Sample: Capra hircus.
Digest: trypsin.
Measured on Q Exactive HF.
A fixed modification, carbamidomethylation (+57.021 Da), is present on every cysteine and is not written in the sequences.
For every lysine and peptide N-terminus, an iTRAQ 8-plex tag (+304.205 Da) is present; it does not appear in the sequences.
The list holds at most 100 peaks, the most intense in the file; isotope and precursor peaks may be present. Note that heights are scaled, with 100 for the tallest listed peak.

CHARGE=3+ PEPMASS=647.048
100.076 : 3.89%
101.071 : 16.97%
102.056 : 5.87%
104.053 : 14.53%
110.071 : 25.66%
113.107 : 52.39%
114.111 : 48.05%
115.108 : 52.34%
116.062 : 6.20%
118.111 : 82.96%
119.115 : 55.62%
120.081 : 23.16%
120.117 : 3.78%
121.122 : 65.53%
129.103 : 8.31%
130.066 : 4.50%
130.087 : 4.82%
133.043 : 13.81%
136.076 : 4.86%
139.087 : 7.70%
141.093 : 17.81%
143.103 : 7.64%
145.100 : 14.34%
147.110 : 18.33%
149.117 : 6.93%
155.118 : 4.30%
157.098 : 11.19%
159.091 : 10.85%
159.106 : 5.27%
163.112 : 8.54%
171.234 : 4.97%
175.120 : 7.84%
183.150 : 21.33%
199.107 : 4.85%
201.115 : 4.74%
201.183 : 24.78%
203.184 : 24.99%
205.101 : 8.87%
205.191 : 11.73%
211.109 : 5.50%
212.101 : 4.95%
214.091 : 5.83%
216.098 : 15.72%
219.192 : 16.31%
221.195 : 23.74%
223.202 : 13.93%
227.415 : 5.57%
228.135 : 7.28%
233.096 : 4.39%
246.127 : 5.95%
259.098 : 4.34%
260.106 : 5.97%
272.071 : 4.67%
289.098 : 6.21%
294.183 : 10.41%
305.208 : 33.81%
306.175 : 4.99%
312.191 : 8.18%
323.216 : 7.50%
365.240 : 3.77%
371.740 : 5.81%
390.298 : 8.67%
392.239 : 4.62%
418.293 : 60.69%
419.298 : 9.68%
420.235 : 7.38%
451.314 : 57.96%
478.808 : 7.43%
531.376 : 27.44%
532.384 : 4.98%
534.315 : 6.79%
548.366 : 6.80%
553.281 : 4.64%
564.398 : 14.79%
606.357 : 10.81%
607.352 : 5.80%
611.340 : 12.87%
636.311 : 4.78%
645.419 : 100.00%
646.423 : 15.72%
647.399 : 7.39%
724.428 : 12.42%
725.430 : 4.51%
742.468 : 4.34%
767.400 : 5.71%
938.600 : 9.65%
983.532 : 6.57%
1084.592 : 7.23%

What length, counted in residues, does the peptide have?
Residues: 11.

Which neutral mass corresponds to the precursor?
Result 1938.122 Da; calc: (m/z − 1.00728) × 3.

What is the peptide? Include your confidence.
IINPITMQCIK (99%)

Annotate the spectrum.
mz,ion
645.419,b3
118.111,reporter ion
121.122,reporter ion
418.293,b1
451.314,y1
119.115,reporter ion
113.107,reporter ion
115.108,reporter ion
114.111,reporter ion
305.208,tag ion
531.376,b2
101.071,imm Q
646.423,b3 isotope
564.398,y2
104.053,imm M
133.043,imm C(cam)
724.428,y3
419.298,b1 isotope
938.600,b6-H2O
390.298,a1
312.191,internal PIT
983.532,y5
532.384,b2 isotope
725.430,y3 isotope
742.468,b4
120.117,reporter ion

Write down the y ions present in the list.
y1, y2, y3 and y5.

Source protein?
Polycomb protein EED (EED, A0A452ERM9), residues 174 to 184 (other genes whose proteins hold it: 2).